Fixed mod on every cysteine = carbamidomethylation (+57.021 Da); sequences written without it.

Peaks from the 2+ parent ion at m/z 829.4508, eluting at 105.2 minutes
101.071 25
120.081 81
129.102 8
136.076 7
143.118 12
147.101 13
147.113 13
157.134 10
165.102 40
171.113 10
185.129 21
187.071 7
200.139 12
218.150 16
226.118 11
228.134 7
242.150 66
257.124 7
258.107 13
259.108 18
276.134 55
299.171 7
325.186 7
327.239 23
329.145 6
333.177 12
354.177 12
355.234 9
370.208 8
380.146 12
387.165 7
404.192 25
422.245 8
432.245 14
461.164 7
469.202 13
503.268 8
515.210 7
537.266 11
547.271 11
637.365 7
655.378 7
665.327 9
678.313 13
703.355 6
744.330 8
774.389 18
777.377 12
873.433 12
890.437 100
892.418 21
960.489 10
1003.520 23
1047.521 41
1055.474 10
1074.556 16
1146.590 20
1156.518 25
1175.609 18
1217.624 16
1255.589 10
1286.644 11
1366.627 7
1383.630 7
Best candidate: LAGLQTALPQQDFQK
P(correct): 0.99
Calculated mass: 1656.8835 Da | Error: +2.1 ppm | Share of listed intensity explained: 47% | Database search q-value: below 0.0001 | Protein: EF-hand domain-containing protein (CHLRE_16g652400v5, A0A2K3CSY2) | Organism: Chlamydomonas reinhardtii | Order not fixed by the main ion series: L1-A2, P9-Q10, D12-Q14
Assignments: y1 147.11, y4 537.27, y5 665.33, y7 890.44, y8 1003.52, y9 1074.56, y10 1175.61, b2 185.13, b3 242.15, b4 355.23, b7 655.38, y1-H2O 129.10, y11-NH3 1286.64, b7-H2O 637.37, a2 157.13, a4 327.24, int GLQ 299.17, int PQQ 354.18, int AGLQ 370.21, int PQQD 469.20, int PQQDFQ 744.33, immonium Q 101.07, immonium F 120.08
Probable second peptide in the scan: FQQVTYDVMDVDAK (2+, m/z 829.89): y2 218.15, b2 276.13, y3 333.18, b3 404.19, y4 432.25, y5 547.27, y6 678.31, y7 777.38, y9 1055.47, y10 1156.52, y11 1255.59

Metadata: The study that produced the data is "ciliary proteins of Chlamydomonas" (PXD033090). The sample comes from Chlamydomonas reinhardtii. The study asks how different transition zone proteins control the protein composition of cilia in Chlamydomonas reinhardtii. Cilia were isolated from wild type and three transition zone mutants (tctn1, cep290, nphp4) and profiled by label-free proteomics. The enzyme used for digestion was trypsin. Run on Q Exactive HF, fragmented with HCD.